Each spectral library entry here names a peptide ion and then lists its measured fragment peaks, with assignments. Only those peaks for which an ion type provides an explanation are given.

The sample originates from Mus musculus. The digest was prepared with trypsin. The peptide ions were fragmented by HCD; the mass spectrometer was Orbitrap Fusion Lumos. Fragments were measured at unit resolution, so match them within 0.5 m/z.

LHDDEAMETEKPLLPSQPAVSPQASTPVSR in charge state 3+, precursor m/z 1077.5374
251.13 55 b(2)
366.14 18 b(3)
458.24 10 y(4)
481.16 17 b(4)
559.42 9 y(5)
648.94 67 y(13)++
681.40 22 b(6)
805.01 100 y(16)++
812.12 49 b(14)++ or b(7)
895.19 12 b(16)-H2O++
941.47 21 b(8)
942.53 62 y(9)
943.51 19 y(9) M+1
968.17 64 b(17)++
1029.54 47 y(10)
1071.62 28 precursor-H2O+++
1101.77 28 b(20)++
1145.87 63 y(22)++
1171.56 19 b(10)
1210.46 31 y(23)++
1296.79 67 y(13)
1297.75 49 y(13) M+1
1311.53 16 y(25)++
1491.09 35 y(28)++
1509.67 18 b(13)
1608.93 16 y(16)
1609.96 18 y(16) M+1
1622.80 19 b(14)
1623.77 14 b(14) M+1
Estimated confidence: confident, 99%

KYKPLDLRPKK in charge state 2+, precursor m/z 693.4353
129.16 100 y(1)-H2O
147.06 16 y(1)
292.02 22 b(2)
420.23 44 b(3)
538.97 31 y(9)-H2O++
548.05 69 y(9)++
629.70 76 y(10)++
641.32 64 y(5)
745.51 37 b(6)
966.65 74 y(8)
1014.49 6 b(8)
1257.85 10 y(10)
1258.94 7 y(10) M+1
Estimated confidence: confident, 99%

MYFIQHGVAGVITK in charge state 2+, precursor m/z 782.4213
136.12 59 imm(Y)
147.10 82 y(1)
248.13 100 y(2)
295.16 82 b(2)
441.60 43 y(9)++
442.29 93 b(3)
635.51 81 y(12)++
744.63 96 y(8)
881.57 88 y(9)
882.58 42 y(9) M+1
1009.77 48 y(10)
1122.78 38 y(11)
1203.68 40 b(11)
1204.79 33 b(11) M+1
Estimated confidence: confident, 99%